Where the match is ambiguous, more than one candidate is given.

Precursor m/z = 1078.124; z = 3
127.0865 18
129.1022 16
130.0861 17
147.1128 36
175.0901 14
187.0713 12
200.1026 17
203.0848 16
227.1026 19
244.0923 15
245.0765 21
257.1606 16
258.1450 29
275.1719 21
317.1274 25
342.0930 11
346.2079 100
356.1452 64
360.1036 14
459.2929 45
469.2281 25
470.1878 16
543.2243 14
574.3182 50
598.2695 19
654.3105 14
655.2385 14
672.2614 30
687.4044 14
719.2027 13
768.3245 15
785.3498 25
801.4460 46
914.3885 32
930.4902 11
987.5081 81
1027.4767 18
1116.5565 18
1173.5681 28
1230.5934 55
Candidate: AMNPEEIELQEDDEDDEGGEGENLDIAQK (secure)
PTMs: none | Formula: C130H202N34O60S | Calculated mass: 3231.3521 Da | Explained intensity: 96% | Bond coverage: 19 of 28 | Neutral mass: 3231.350 Da
Explained peaks:
  147.1128 y1
  275.1719 y2
  346.2079 y3
  459.2929 y4
  574.3182 y5
  687.4044 y6
  801.4460 y7
  930.4902 y8
  987.5081 y9
  1116.5565 y10
  1173.5681 y11
  1230.5934 y12
  203.0848 b2
  317.1274 b3
  543.2243 b5
  672.2614 b6
  785.3498 b7
  914.3885 b8
  1027.4767 b9
  129.1022 y1-H2O
  130.0861 y1-NH3
  257.1606 y2-H2O
  258.1450 y2-NH3
  655.2385 b6-NH3
  768.3245 b7-NH3
  175.0901 a2
  187.0713 EG internal
  200.1026 AQ internal
  227.1026 PE internal
  244.0923 EN internal
  245.0765 ED internal
  342.0930 EDD-H2O internal
  356.1452 PEE internal
  360.1036 EDD internal
  469.2281 PEEI internal
  470.1878 NPEE internal
  598.2695 PEEIE internal

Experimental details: The material is from Marchantia polymorpha. The peptides result from digestion with trypsin. Acquired on Orbitrap Exploris 480 with HCD.